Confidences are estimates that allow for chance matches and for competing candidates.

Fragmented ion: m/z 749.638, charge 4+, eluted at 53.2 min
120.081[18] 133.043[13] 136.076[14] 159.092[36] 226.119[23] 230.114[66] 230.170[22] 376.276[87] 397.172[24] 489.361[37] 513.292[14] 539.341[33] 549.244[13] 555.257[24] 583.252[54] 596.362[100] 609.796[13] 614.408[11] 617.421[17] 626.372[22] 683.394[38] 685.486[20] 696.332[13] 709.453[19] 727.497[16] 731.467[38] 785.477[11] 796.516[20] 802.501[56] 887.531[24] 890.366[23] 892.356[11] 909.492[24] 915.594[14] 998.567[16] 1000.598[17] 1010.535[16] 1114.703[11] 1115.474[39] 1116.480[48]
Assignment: [+229.1629]-GPELGPETSM[+15.9949]EGDVLDTLEALGYK[+229.1629]
Assignment confidence: high
Mods: a TMT 6/10/11-plex tag on the N-terminus, oxidation on M10 and a TMT 6/10/11-plex tag on K24; Explained intensity: 35%; Bond coverage: 9 of 23; Measured neutral mass: 2994.523 Da; Stretches of unproven order: G1-E3, P6-E7, S9-A20
What each peak is: 136.076 imm Y | 230.170 cleaved tag | 376.276 y1 | 513.292 b3 | 539.341 y2 | 596.362 y3 | 626.372 b4 | 683.394 b5 | 709.453 y4 | 909.492 b7 | 1010.535 b8

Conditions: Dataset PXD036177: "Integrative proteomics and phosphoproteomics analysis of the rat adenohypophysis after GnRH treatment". Sample: Rattus norvegicus. Sample conditions: material: adenohypophysis; multiplexed conditions: negative control and GnRH (gonadorelin) treated. Proteins were subjected to digestion with trypsin. For these measurements the instrument was Q Exactive HF and fragmentation was done by HCD.